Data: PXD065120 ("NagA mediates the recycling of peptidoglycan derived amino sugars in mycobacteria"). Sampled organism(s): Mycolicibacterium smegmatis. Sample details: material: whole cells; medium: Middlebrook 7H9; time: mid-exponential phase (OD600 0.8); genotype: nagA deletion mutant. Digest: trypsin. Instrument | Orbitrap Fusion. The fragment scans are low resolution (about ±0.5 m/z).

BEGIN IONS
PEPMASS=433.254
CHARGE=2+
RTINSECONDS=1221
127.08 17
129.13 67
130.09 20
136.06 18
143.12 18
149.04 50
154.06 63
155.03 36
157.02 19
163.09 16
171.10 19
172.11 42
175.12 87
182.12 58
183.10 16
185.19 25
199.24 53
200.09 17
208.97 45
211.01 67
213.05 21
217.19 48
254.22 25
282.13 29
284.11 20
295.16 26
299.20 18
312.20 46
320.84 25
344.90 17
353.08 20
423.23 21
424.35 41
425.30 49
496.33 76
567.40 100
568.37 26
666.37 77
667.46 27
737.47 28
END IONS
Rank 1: QAVAAIHR - 0.99
Formula: C37H64N14O10 | Calculated monoisotopic mass: 864.4930 Da | Intensity explained: 53% | Cleavages seen: 7 of 7 | Organism: Mycolicibacterium smegmatis | Observed mass: 864.493 Da | Residues the ladder does not order: none
Peak annotations: 172.11 a2; 175.12 y1; 182.12 b2-H2O; 200.09 b2; 282.13 b3-NH3; 284.11 y5++; 295.16 y2-NH3; 299.20 b3; 312.20 y2; 423.23 b5-H2O; 424.35 precursor-H2O++; 425.30 y3; 496.33 y4; 567.40 y5; 568.37 y5 13C; 666.37 y6; 667.46 y6 13C; 737.47 y7